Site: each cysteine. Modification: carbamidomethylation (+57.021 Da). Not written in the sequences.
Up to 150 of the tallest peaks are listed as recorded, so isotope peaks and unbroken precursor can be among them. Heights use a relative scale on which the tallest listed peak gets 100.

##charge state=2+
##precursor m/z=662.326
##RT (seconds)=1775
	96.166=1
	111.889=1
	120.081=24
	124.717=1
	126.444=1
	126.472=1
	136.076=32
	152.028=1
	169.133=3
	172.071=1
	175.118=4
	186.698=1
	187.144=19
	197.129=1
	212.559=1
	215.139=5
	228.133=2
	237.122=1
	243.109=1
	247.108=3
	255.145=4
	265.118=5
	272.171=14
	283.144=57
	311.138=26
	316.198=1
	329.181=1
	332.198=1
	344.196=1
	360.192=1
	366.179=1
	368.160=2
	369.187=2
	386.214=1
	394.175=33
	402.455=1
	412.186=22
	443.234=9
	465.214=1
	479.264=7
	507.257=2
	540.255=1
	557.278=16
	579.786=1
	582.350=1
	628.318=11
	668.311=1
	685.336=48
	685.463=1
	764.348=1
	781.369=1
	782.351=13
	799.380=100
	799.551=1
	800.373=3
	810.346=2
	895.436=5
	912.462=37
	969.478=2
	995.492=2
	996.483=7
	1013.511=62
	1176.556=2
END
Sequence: FYTINGANGNPR 99%
Calculated mass: 1322.6367 Da; Explained intensity: 93%; Backbone bonds with an ion: 10 of 11; Species: Sordaria macrospora
Annotation: y1 = 175.118, y2 = 272.171, y3 = 386.214, y4 = 443.234, y5 = 557.278, y6 = 628.318, y7 = 685.336, y8 = 799.380, y9 = 912.462, y10 = 1013.511, y10^2 = 507.257, b2 = 311.138, b3 = 412.186, y2-NH3 = 255.145, y3-NH3 = 369.187, y5-NH3 = 540.255, y7-NH3 = 668.311, y8-NH3 = 782.351, y9-NH3 = 895.436, y10-H2O = 995.492, y10-NH3 = 996.483, y11-H2O^2 = 579.786, b3-H2O = 394.175, a2 = 283.144, NG internal = 172.071, TI-CO internal = 187.144, TI-H2O internal = 197.129, TI internal = 215.139, IN internal = 228.133, YT-CO internal = 237.122, NGA internal = 243.109, YT-H2O internal = 247.108, YT internal = 265.118, TIN internal = 329.181, imm. F = 120.081, imm. Y = 136.076

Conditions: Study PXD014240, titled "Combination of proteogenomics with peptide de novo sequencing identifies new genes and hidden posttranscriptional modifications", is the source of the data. Organism(s): Sordaria macrospora. The sample: strain: R19027 (wild type); genotype: wild type; genome: PRJNA391581; material: mycelium; time: 7 days; medium: BMM liquid medium; method: trypsin digestion, pH 8. The protease used was trypsin.